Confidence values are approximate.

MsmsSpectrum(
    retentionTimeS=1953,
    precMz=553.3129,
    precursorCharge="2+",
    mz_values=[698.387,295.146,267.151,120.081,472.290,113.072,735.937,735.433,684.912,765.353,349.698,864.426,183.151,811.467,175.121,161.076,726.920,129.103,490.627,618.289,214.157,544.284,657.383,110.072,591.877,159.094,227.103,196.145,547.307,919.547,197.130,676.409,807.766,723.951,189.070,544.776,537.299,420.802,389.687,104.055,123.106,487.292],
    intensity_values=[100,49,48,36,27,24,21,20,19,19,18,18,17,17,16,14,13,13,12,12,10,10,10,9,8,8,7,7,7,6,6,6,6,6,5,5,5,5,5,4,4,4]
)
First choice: FFLPEPLSR
Chance of being right: 0.90
Elemental formula: C54H80N12O13 | Precursor error: +13.1 ppm | Bonds covered: 4 of 8 | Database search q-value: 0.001 | Protein's organism: Acididesulfobacillus acetoxydans | Measured neutral mass: 1104.611 Da | Order not shown by the fragments: P4-E5, P6-S8
Identified fragments: [(175.121, "y1"), (472.290, "y4"), (698.387, "y6"), (349.698, "y6²⁺"), (811.467, "y7"), (295.146, "b2"), (267.151, "a2"), (227.103, "int PE"), (120.081, "Imm-F")]

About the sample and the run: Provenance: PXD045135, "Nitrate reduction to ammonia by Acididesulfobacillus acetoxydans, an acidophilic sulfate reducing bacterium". In terms of species, the sample is from Acididesulfobacillus acetoxydans. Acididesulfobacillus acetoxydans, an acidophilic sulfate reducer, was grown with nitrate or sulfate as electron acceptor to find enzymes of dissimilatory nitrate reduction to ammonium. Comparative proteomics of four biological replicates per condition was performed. The protease here was trypsin. Which instrument and fragmentation? Orbitrap Exploris 480 and HCD.